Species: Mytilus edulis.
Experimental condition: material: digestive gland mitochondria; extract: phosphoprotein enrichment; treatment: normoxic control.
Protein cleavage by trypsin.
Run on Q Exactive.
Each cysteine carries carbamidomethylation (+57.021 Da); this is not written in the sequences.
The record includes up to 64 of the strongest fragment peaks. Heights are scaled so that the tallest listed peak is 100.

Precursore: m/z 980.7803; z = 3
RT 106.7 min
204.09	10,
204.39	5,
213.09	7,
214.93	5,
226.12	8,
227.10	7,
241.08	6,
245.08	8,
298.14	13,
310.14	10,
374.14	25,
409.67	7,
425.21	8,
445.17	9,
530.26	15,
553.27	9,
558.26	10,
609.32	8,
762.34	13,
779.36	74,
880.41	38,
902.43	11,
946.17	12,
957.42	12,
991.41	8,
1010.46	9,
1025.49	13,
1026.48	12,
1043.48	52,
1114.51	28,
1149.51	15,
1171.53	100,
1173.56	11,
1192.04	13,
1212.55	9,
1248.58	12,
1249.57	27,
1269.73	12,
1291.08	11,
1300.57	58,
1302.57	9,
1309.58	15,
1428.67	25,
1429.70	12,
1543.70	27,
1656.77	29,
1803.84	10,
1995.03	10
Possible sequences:
1) APEM(ox)LSTEDFFLDKEGAYTPEQSYR - 99%
PTMs: oxidation on M4 | Calculated mass: 2939.3171 Da | Mass error: +0.7 ppm | Intensity explained: 74% | Bonds covered: 15 of 24 | Protein: Uncharacterized protein (MEDL_12583, A0A8S3QXK3) | Location: 169-193 | Species: Mytilus edulis
Annotation: [(227.10, "internal PE"), (245.08, "internal ED"), (298.14, "b3"), (374.14, "internal PEM(ox)"), (425.21, "y3"), (445.17, "b4"), (530.26, "a5"), (553.27, "y4"), (558.26, "b5"), (762.34, "y6-NH3"), (779.36, "y6"), (880.41, "y7"), (902.43, "y15²⁺"), (1025.49, "y8-H2O"), (1043.48, "y8"), (1114.51, "y9"), (1171.53, "y10"), (1192.04, "y20²⁺"), (1248.58, "y21²⁺"), (1249.57, "b22-H2O²⁺"), (1300.57, "y11"), (1428.67, "y12"), (1543.70, "y13"), (1656.77, "y14"), (1803.84, "y15")]